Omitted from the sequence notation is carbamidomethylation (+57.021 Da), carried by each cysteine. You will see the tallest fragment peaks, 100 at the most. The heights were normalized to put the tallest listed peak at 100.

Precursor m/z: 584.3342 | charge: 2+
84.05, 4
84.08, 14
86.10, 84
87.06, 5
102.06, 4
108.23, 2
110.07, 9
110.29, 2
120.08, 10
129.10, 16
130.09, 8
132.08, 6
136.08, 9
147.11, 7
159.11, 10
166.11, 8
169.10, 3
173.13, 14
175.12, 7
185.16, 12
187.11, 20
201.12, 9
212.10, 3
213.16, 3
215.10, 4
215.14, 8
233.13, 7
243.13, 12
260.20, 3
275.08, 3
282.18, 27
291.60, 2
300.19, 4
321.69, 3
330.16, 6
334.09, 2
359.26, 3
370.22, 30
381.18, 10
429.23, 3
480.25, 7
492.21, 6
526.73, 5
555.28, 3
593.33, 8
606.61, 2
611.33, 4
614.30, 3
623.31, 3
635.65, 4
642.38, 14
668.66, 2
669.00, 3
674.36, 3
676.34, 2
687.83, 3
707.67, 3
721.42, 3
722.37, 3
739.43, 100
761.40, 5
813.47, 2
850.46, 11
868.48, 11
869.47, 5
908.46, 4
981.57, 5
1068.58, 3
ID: VSIEPPADVIK 99%
PTMs: none
Theoretical neutral mass: 1166.6547 Da
Backbone bonds with an ion: 8 of 10
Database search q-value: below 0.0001
Source protein: RNA helicase (BATR1942_21115, A0ABM5M4F1)
Taxon: Bacillus atrophaeus
Measured neutral mass: 1166.654 Da
Order taken from the database: P6-D8
Annotation: 147.11 [y1]; 260.20 [y2]; 359.26 [y3]; 642.38 [y6]; 321.69 [y6++]; 739.43 [y7]; 370.22 [y7++]; 868.48 [y8]; 981.57 [y9]; 1068.58 [y10]; 187.11 [b2]; 300.19 [b3]; 429.23 [b4]; 908.46 [b9]; 129.10 [y1-H2O]; 130.09 [y1-NH3]; 721.42 [y7-H2O]; 850.46 [y8-H2O]; 169.10 [b2-H2O]; 282.18 [b3-H2O]; 159.11 [a2]; 173.13 [int SI-CO]; 185.16 [int VI-CO]; 201.12 [int SI]; 213.16 [int VI]; 215.10 [int DV]; 215.14 [int IE-CO]; 243.13 [int IE]; 330.16 [int SIE]; 381.18 [int PPAD]; 480.25 [int PPADV]; 593.33 [int PPADVI]; 84.05 [imm. E-H2O]; 84.08 [imm. K-NH3]; 86.10 [imm. L/I]; 102.06 [imm. E]

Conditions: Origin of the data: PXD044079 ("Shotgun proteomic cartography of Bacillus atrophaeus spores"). Species: Bacillus atrophaeus ATCC 9372. Sample conditions: strain: ATCC 9372; material: spores; extract: SDS-PAGE single band, trypsin digest. Peptides were generated by digestion with trypsin. Recorded on Q Exactive HF.